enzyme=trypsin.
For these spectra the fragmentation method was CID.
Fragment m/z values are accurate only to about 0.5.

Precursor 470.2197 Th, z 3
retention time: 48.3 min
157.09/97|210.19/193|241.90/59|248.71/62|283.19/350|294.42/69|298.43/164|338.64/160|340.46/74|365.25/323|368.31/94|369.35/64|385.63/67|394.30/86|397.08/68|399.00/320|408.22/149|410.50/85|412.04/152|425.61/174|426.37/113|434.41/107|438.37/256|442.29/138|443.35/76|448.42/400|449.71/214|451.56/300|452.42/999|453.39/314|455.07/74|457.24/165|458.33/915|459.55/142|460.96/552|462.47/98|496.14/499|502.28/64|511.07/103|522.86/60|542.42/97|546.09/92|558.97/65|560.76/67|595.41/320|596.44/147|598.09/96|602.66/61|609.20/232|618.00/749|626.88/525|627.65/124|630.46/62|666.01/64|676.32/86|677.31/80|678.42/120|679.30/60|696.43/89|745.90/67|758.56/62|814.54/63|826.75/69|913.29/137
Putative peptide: GVYEYTTVMAM[+15.9949]K
Match probability: 0.98
PTMs: oxidation on M11
Elemental formula: C62H97N13O20S2
Theoretical neutral mass: 1407.6414 Da
Mass error: -2.9 ppm
Explained intensity: 29%
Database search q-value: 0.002
Protein match: Phenylalanine--tRNA ligase beta subunit (pheT, A0A1M5ZK44)
Residues: 379-390
Protein's organism: Butyrivibrio fibrisolvens
Precursor neutral mass: 1407.637 Da
Order not fixed by the main ion series: Y3-T6, A10-K12
Peak annotations:
- b2+, 157.09
- y4++, 248.71
- y5++, 298.43
- y3+, 365.25
- b7-H2O++ or y7++, 399.00
- b8-H2O++, 448.42
- b8++, 457.24
- y4+, 496.14
- b9++, 522.86
- y5+, 595.41
- y5+ iso1, 596.44
- y10++, 626.88
- y11++, 676.32
- y6+, 696.43
- b7+, 814.54
- b8+, 913.29